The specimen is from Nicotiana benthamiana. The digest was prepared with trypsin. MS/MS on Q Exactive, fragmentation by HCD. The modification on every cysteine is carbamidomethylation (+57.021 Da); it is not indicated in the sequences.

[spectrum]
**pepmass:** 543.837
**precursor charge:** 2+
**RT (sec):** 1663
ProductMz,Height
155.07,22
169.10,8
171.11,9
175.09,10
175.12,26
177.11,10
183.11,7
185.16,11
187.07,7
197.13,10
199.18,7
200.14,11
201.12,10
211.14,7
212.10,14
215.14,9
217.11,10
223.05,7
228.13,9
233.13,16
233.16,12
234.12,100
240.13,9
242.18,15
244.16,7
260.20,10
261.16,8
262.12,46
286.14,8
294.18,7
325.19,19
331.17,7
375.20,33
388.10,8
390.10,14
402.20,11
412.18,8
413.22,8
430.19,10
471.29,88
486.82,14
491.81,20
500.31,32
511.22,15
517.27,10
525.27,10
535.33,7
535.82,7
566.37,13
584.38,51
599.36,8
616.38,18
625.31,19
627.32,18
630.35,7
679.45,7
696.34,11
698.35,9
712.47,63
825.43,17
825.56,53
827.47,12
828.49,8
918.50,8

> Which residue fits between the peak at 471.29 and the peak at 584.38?
A difference of 113.09 is observed; it matches leucine or isoleucine (L/I), residue mass 113.08.

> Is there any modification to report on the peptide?
Nope.

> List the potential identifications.
* NFLKLPNIK (0.99)

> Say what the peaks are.
* 200.14 = int(NI-CO)
* 211.14 = int(LP)
* 212.10 = int(PN)
* 228.13 = int(NI)
* 233.16 = int(FL-CO)
* 234.12 = a(2)
* 242.18 = y(2)-H2O
* 260.20 = y(2)
* 261.16 = int(FL)
* 262.12 = b(2)
* 325.19 = int(LPN)
* 375.20 = b(3)
* 471.29 = y(4)
* 486.82 = y(8)²⁺
* 535.33 = parent-NH3²⁺
* 535.82 = parent-NH3²⁺ isotope
* 584.38 = y(5)
* 616.38 = b(5)
* 712.47 = y(6)
* 825.56 = y(7)

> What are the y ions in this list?
y2, y4, y5, y6, y7 and y8.